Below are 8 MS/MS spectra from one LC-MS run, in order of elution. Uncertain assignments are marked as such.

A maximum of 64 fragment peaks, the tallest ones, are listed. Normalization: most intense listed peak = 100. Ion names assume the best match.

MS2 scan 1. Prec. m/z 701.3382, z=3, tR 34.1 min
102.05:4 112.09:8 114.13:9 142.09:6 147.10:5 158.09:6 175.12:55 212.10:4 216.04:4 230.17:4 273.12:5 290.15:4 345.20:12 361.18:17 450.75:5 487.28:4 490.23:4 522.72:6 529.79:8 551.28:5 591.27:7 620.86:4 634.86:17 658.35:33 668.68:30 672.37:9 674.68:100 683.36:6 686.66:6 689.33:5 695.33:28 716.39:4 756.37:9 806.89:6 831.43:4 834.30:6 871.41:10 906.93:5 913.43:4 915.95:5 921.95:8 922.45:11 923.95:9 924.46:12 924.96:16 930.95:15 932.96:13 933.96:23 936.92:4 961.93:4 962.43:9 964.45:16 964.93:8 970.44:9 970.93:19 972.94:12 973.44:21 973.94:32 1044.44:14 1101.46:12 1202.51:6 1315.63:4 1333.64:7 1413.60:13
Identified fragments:
mz,ion
175.12,y1
290.15,y2
361.18,y3
490.23,y4
591.27,y5
834.30,y6
1044.44,y8
522.72,y8²⁺
1101.46,y9
1202.51,y10
1413.60,y12
345.20,b4²⁺
450.75,b6²⁺
529.79,b8²⁺
634.86,b10²⁺
756.37,b11²⁺
806.89,b12²⁺
871.41,b13²⁺
906.93,b14²⁺
964.45,b15²⁺
158.09,y1-NH3
273.12,y2-NH3
672.37,b4-NH3
668.68,precursor-H3PO4³⁺
695.33,precursor-H2O³⁺
212.10,int. PN
102.05,imm E
112.09,imm R-NH3
216.04,imm Y(ph)
Call: (tmtpro)-GGNRPNTGPLY(ph)TEADR 99%

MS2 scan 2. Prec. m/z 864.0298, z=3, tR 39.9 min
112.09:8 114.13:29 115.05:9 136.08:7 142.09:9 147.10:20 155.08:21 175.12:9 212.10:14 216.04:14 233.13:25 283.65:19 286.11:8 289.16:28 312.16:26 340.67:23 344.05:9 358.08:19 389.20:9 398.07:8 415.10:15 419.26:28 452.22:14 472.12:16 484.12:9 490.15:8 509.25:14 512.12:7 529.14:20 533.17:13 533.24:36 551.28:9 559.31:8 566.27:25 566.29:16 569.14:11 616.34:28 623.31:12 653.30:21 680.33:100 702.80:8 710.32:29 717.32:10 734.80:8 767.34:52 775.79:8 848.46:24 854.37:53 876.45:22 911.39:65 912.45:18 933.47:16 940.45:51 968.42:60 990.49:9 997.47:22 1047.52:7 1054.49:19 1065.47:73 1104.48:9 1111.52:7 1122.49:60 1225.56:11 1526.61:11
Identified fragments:
mz,ion
175.12,y1
289.16,y3
452.22,y4
509.25,y5
566.27,y6
653.30,y7
710.32,y8
767.34,y9
854.37,y10
911.39,y11
968.42,y12
1065.47,y13
533.24,y13²⁺
1122.49,y14
419.26,b1
566.29,b2
623.31,b3
680.33,b4
940.45,b6
997.47,b7
1054.49,b8
1111.52,b9
1225.56,b10
1104.48,y14-H2O
559.31,b3-CH4SO
616.34,b4-CH4SO
876.45,b6-CH4SO
933.47,b7-CH4SO
990.49,b8-CH4SO
1047.52,b9-CH4SO
912.45,a6
115.05,int. GG
155.08,int. GP
212.10,int. GGP
286.11,int. GGGN
358.08,int. NY(ph)
415.10,int. GNY(ph)
472.12,int. GGNY(ph)
112.09,imm R-NH3
136.08,imm Y
216.04,imm Y(ph)
Call: (tmtpro)-NM(ox)GGPYGGGNY(ph)GPGGSGGSGGYGGR 99%

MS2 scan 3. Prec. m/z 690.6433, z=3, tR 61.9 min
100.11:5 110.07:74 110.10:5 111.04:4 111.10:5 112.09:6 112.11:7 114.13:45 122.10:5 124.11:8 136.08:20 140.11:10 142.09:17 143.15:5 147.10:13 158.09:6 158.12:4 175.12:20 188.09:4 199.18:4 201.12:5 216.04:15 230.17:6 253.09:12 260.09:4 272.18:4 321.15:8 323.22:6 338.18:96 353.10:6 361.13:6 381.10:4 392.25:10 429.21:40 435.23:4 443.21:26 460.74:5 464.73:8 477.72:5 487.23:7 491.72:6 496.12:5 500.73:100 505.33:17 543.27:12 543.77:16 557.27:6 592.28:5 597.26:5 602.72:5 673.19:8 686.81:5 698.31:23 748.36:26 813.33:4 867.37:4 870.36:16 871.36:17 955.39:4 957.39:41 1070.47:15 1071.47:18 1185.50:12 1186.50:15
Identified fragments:
mz,ion
175.12,y1
338.18,y2
597.26,y5
698.31,y6
813.33,y7
870.36,y8
957.39,y9
1070.47,y10
1185.50,y11
392.25,b1
505.33,b2
748.36,b3
443.21,b4²⁺
500.73,b5²⁺
557.27,b6²⁺
686.81,b9²⁺
158.09,y1-NH3
321.15,y2-NH3
491.72,b5-H2O²⁺
201.12,int. IS
253.09,int. HD
260.09,int. SGD
353.10,int. Y(ph)H-CO
361.13,int. SGDT
381.10,int. Y(ph)H
496.12,int. Y(ph)HD
110.07,imm H
112.09,imm R-NH3
136.08,imm Y
216.04,imm Y(ph)
871.36,y8 13C
1071.47,y10 13C
1186.50,y11 13C
Call: (tmtpro)-SLY(ph)HDISGDTSGDYR 99%

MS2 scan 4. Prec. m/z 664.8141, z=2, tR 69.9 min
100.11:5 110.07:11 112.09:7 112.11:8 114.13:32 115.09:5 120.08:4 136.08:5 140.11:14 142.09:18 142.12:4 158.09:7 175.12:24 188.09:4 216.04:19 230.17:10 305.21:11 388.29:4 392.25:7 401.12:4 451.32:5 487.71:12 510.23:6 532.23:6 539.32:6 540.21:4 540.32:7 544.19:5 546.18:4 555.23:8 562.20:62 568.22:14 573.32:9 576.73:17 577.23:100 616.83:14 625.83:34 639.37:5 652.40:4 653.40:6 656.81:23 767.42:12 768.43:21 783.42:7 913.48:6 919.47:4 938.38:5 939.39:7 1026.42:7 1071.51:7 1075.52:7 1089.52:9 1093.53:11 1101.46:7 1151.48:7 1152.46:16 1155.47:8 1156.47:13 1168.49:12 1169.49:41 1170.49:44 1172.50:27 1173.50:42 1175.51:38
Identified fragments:
mz,ion
175.12,y1
562.20,y4
392.25,b1
539.32,b2
652.40,b3
767.42,b4
158.09,y1-NH3
401.12,y2-NH3
544.19,y4-H2O
112.09,imm R-NH3
120.08,imm F
136.08,imm Y
216.04,imm Y(ph)
305.21,cleaved tag
Call: (tmtpro)-SFLDSGY(ph)R 99%

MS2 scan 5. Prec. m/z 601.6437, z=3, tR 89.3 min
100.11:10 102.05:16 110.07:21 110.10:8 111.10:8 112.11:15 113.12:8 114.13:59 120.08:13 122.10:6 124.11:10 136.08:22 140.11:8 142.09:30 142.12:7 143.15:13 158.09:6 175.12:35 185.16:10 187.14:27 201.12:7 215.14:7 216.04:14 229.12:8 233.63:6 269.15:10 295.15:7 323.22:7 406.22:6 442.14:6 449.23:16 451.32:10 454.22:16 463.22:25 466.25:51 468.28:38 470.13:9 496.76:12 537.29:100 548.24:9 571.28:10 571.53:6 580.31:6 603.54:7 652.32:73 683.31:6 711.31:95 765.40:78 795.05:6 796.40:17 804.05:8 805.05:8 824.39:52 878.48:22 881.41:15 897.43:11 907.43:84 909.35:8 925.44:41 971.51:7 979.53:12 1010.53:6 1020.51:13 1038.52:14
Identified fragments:
mz,ion
175.12,y1
466.25,y4
233.63,y4²⁺
537.29,y5
269.15,y5²⁺
652.32,y6
765.40,y7
878.48,y8
979.53,y9
548.24,b1
711.31,b2
824.39,b3
925.44,b4
1038.52,b5
158.09,y1-NH3
295.15,y2-NH3
449.23,y4-NH3
907.43,b4-H2O
1020.51,b5-H2O
683.31,a2
796.40,a3
1010.53,a5
187.14,int. IT-CO
201.12,int. ID-CO
215.14,int. IT
229.12,int. ID
110.07,imm H
136.08,imm Y
216.04,imm Y(ph)
Call: (tmtpro)-Y(ph)YITIIDAPGHR 60%; alternatively (tmtpro)-YY(ph)ITIIDAPGHR 35%

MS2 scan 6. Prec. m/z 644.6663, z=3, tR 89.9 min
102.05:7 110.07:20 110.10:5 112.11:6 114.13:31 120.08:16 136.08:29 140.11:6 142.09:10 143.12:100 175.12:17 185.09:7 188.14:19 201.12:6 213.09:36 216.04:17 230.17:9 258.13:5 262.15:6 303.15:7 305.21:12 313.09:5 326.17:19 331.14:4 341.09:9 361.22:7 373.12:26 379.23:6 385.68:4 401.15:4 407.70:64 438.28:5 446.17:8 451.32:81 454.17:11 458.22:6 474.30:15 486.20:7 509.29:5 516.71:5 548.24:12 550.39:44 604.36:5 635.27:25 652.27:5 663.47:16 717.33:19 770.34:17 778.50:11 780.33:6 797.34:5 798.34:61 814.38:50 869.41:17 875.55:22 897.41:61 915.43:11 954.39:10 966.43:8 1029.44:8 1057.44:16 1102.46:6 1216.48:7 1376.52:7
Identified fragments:
mz,ion
451.32,y1
550.39,y2
663.47,y3
778.50,y4
875.55,y5
438.28,y5²⁺
548.24,b1
635.27,b2
798.34,b3
897.41,b4
1057.44,b5
509.29,y6-H2O²⁺
780.33,b3-H2O
770.34,a3
869.41,a4
1029.44,a5
326.17,int. PDL
373.12,int. C(cam)PD
486.20,int. C(cam)PDL
136.08,imm Y
216.04,imm Y(ph)
305.21,cleaved tag
Call: (tmtpro)-Y(ph)SYVC(cam)PDLVK(tmtpro) 99%

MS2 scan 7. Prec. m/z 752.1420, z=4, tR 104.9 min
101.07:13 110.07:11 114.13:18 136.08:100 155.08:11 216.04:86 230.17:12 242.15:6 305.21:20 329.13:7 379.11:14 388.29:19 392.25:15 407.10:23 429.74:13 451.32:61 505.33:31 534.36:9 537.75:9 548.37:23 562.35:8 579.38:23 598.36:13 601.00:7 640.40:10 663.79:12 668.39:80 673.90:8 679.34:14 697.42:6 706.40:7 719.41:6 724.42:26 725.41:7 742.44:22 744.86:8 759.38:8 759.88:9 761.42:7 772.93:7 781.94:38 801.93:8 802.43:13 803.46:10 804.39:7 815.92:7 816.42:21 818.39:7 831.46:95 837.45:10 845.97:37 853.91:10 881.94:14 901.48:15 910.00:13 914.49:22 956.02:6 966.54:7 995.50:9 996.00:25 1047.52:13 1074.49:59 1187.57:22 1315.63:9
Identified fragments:
mz,ion
451.32,y1
579.38,y2
742.44,y3
914.49,y5
673.90,y6²⁺
724.42,y7²⁺
781.94,y8²⁺
845.97,y9²⁺
910.00,y10²⁺
966.54,y11²⁺
392.25,b1
505.33,b2
668.39,b3
831.46,b4
1074.49,b5
1187.57,b6
1315.63,b7
562.35,y2-NH3
725.41,y3-NH3
772.93,y8-H2O²⁺
837.45,y9-NH3²⁺
901.48,y10-NH3²⁺
640.40,a3
803.46,a4
242.15,int. IQ
379.11,int. YY(ph)-CO
407.10,int. YY(ph)
534.36,int. TK(tmtpro)
706.40,int. DTK(tmtpro)G
101.07,imm Q
136.08,imm Y
216.04,imm Y(ph)
305.21,cleaved tag
Call: (tmtpro)-SLYYY(ph)IQQDTK(tmtpro)GDYQK(tmtpro) 95%

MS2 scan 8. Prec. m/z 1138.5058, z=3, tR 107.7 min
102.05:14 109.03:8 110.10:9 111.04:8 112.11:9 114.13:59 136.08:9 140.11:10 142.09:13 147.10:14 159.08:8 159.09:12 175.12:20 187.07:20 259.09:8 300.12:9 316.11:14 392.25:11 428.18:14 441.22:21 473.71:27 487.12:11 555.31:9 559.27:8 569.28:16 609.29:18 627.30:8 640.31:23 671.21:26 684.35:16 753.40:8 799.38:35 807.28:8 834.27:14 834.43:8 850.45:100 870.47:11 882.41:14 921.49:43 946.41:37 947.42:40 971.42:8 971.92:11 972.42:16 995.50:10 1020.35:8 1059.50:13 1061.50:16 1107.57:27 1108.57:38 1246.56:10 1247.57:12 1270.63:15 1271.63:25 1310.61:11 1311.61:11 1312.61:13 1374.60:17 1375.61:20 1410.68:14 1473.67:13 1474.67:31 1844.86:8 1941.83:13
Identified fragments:
mz,ion
175.12,y1
441.22,y3
569.28,y4
640.31,y5
753.40,y6
850.45,y7
921.49,y8
1107.57,y9
1270.63,y10
392.25,b1
555.31,b2
684.35,b3
799.38,b4
946.41,b5
1059.50,b6
1374.60,b9
1473.67,b10
882.41,b5-CH4SO
995.50,b6-CH4SO
1310.61,b9-CH4SO
300.12,int. PSD
316.11,int. GEE
428.18,int. PSDQ
487.12,int. DQY(ph)
671.21,int. PSDQY(ph)
834.27,int. PSDQY(ph)Y
102.05,imm E
136.08,imm Y
159.09,imm W
947.42,b5 13C
1311.61,b9-CH4SO 13C
1312.61,b9-CH4SO 13C2
1375.61,b9 13C
Call: (tmtpro)-SYEDM(ox)IGEEVPSDQY(ph)YWAPLAQHER 75%; alternatively (tmtpro)-SYEDM(ox)IGEEVPS(ph)DQYYWAPLAQHER 25%

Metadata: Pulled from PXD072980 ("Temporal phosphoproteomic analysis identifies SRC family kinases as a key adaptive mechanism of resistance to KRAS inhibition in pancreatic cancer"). The sample under study is from Homo sapiens. Experimental condition: strain: Panc 04.03; material: pancreatic cancer cells. Digestion protease: trypsin. Setup: Orbitrap Exploris 480, HCD.